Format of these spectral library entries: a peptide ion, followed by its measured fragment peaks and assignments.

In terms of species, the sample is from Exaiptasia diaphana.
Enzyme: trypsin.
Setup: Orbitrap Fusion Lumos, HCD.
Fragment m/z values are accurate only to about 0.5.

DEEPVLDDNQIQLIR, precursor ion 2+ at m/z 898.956
1228.51   36.83 y10 13C
1227.56   82.01 y10
1115.45   52.05 y9 13C
1114.48   100.00 y9
1097.41   38.47
1076.38   22.18
1000.37   30.61 y8 13C
999.42   49.65 y8
943.36   25.35
884.44   36.16 y7
882.26   22.12
880.30   24.76
865.36   24.91
799.23   22.93
770.38   30.00 y6
746.99   22.84
738.29   22.53
734.64   23.01
727.31   25.39
712.53   61.31 y12^2+
642.32   37.12 y5
611.34   26.75
570.21   22.40 b5
529.22   36.77 y4
526.21   24.96
512.37   28.91
503.39   26.79
473.12   23.89
471.22   25.26 b4
444.23   24.37
425.13   26.27
423.19   22.75
401.19   26.14 y3
369.07   23.25
356.11   24.83 b3-H2O
344.13   30.07
310.10   24.59
288.14   28.86 y2
286.19   23.34
258.04   24.06
245.03   43.78 b2
244.13   22.36
242.10   30.26
240.08   24.48
234.99   22.31
229.08   27.95
227.06   25.85 b2-H2O
217.13   46.99 a2
213.08   33.08
212.10   26.20
204.02   22.31
201.13   28.06
200.11   24.52
197.08   48.38
186.09   25.17
185.12   52.53
183.08   26.53
175.09   51.66 y1
169.06   62.01
159.01   37.40
147.04   38.73
136.05   48.34
129.12   63.28
120.08   56.24
Certainty: firm